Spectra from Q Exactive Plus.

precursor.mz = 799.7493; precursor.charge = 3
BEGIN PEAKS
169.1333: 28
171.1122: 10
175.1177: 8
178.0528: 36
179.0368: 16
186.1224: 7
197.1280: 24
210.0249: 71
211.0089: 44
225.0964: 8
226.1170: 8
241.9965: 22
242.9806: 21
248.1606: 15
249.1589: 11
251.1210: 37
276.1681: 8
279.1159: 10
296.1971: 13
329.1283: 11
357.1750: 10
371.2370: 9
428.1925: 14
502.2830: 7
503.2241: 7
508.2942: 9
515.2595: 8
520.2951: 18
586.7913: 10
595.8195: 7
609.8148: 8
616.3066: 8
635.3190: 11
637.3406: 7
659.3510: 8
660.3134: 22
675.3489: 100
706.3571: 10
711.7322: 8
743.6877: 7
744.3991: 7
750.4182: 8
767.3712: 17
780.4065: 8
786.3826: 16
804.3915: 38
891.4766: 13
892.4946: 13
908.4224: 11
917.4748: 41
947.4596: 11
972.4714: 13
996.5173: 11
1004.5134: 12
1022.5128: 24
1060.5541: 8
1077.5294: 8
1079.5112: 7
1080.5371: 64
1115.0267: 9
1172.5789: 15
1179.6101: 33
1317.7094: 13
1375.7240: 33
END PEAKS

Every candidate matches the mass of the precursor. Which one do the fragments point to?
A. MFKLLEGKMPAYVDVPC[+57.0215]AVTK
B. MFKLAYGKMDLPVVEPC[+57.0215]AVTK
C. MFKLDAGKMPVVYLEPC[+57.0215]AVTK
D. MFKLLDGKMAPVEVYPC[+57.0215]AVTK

Chosen: C (MFKLDAGKMPVVYLEPC[+57.0215]AVTK). The b and y ions that match come to 5 for A, 5 for B, 16 for C and 5 for D.

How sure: near certain, 99%
Fragment assignments:
y2	248.1606
y6	675.3489
y7	804.3915
y8	917.4748
y9	1080.5371
y10	1179.6101
y12	1375.7240
b2	279.1159
b4	520.2951
b5	635.3190
b6	706.3571
b8	891.4766
b9	1022.5128
b11^2	609.8148
b12	1317.7094
b12^2	659.3510
y7-H2O	786.3826
b4-H2O	502.2830
b9-H2O	1004.5134
a2	251.1210
internal PV-CO	169.1333
internal AV	171.1122
internal GK	186.1224
internal PV	197.1280
internal FK	276.1681
internal PVV	296.1971
internal PC[+57.0215]A	329.1283
internal LDAG	357.1750
internal PC[+57.0215]AV	428.1925
b8 M+1	892.4946